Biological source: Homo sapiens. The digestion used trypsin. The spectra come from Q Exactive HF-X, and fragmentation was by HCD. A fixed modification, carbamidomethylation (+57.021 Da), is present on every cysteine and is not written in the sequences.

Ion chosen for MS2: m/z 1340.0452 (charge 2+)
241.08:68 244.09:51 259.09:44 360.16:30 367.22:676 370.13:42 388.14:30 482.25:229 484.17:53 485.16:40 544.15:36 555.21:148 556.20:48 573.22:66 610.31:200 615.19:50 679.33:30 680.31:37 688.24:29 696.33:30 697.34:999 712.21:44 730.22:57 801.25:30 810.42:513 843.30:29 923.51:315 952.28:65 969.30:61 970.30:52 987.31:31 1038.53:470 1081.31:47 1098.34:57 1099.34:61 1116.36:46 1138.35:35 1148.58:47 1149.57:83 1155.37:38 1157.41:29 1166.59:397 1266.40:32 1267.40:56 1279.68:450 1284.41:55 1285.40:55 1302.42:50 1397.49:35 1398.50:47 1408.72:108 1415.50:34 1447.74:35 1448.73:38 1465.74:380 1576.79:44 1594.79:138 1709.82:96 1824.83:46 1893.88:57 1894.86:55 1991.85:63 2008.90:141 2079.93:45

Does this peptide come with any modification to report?
Yes, it carries phosphorylation on S7 and a heavy SILAC label on R22.

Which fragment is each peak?
367.22  y2 +WR[Label:13C(6)]
482.25  y3 +D
610.31  y4 +Q
697.34  y5 +S
810.42  y6 +L
923.51  y7 +L
1038.53  y8 +D
1166.59  y9 +Q
1279.68  y10 +L
1408.72  y11 +E
1465.74  y12 +G
1594.79  y13 +E
1709.82  y14 +D
1824.83  y15 +D
1991.85  y16 +S[Phospho]
259.09  b2 +EE
388.14  b3 +E
573.22  b5 +NA
688.24  b6 +D
679.33  y5-H2O
680.31  y5-NH3
1148.58  y9-H2O
1149.57  y9-NH3
1447.74  y12-H2O
2008.90  y17-H3PO4
2079.93  y18-H3PO4
241.08  b2-H2O
370.13  b3-H2O
484.17  b4-H2O
485.16  b4-NH3
555.21  b5-H2O
1116.36  b10-H3PO4
1302.42  b12-H3PO4
244.09  EN internal

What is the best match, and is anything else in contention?
EEENADS[Phospho]DDEGELQDLLSQDWR[Label:13C(6)], confident, 99%

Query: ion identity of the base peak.
The signal at m/z 697.34 is annotated y5: the last 5 residues (SQDWR), charge 1+.

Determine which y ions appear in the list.
y2, y3, y4, y5, y6, y7, y8, y9, y10, y11, y12, y13, y14, y15 and y16.

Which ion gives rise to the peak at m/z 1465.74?
Peak m/z 1465.74 -> y12: the last 12 residues (GELQDLLSQDWR), charge 1+.

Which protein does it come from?
Zinc finger protein 830 (ZNF830, Q96NB3), residues 345 to 366.